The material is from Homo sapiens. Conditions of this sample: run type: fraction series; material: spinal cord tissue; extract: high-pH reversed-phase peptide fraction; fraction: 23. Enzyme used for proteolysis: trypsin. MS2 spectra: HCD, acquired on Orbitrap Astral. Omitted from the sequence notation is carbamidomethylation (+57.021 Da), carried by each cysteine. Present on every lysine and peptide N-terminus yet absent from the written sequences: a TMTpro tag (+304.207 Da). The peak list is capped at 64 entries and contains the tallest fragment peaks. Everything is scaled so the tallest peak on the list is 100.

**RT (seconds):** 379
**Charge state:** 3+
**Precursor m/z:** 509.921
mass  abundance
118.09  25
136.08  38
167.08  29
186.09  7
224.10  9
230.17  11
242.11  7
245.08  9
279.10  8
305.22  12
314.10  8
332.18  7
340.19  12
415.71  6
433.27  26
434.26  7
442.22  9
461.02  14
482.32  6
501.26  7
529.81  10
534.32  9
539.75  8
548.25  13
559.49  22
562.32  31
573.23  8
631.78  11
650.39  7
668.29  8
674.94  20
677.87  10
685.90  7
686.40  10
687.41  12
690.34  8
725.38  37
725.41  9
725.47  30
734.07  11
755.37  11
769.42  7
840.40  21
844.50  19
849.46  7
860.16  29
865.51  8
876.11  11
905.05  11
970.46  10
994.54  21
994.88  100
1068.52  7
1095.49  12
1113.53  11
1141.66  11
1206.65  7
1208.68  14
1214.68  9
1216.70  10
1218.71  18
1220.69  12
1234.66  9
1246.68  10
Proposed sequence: QEYDESGPSIV
Confidence: 0.98
Lower-ranked matches: nothing close
Formula: C60[13C]7H103N13[15N]2O25
Share of listed intensity explained: 25%
Measured neutral mass: 1526.741 Da
Residues the ladder does not order: E5-I10
Assigned peaks: 136.08 -> Y immonium | 725.38 -> b3 | 562.32 -> b2 | 433.27 -> b1 | 118.09 -> y1 | 840.40 -> b4 | 305.22 -> tag ion | 1095.49 -> y10 | 534.32 -> a2 | 224.10 -> internal SGP-H2O | 242.11 -> internal SGP